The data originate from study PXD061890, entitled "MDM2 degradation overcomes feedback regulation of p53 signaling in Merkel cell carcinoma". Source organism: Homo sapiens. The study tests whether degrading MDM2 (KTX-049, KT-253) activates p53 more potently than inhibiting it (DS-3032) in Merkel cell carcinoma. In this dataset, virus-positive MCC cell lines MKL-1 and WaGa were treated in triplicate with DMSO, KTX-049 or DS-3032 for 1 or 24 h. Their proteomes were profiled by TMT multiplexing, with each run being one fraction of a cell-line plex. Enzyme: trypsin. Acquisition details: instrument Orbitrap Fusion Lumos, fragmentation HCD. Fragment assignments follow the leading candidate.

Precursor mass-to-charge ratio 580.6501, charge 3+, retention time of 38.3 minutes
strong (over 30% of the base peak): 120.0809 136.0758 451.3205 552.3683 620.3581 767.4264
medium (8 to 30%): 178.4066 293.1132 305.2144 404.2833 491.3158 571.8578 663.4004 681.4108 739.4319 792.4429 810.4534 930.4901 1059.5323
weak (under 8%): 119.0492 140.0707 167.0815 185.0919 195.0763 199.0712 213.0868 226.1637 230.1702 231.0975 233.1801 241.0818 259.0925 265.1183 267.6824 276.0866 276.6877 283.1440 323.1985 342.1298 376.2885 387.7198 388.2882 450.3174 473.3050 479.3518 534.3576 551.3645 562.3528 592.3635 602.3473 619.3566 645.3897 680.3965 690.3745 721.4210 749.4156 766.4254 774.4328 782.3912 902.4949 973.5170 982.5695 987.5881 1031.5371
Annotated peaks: 451.3205 = y1 | 226.1637 = y1^2+ | 552.3683 = y2 | 276.6877 = y2^2+ | 681.4108 = y3 | 810.4534 = y4 | 973.5170 = y5 | 404.2833 = b1 | 491.3158 = b2 | 620.3581 = b3 | 767.4264 = b4 | 930.4901 = b5 | 1059.5323 = b6 | 534.3576 = y2-H2O | 267.6824 = y2-H2O^2+ | 663.4004 = y3-H2O | 792.4429 = y4-H2O | 473.3050 = b2-H2O | 602.3473 = b3-H2O | 749.4156 = b4-H2O | 376.2885 = a1 | 592.3635 = a3 | 739.4319 = a4 | 902.4949 = a5 | 1031.5371 = a6 | 213.0868 = internal-ET-H2O | 231.0975 = internal-ET | 241.0818 = internal-EE-H2O | 259.0925 = internal-EE | 265.1183 = internal-YE-CO | 293.1132 = internal-YE | 120.0809 = imm F | 136.0758 = imm Y | 305.2144 = intact tag
Putative peptide: (+304.21)-VSEFYEETK(+304.21)
Conf.: 99%
Chemical formula: C67[13C]14H124N12[15N]4O25 | Calculated mass: 1738.9275 Da | Cleavages seen: 8 of 8 | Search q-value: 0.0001 | Protein: Probable bifunctional dTTP/UTP pyrophosphatase/methyltransferase protein (ASMTL, O95671) | Position in protein: 141-149 | Taxon: Homo sapiens | Order not shown by the fragments: none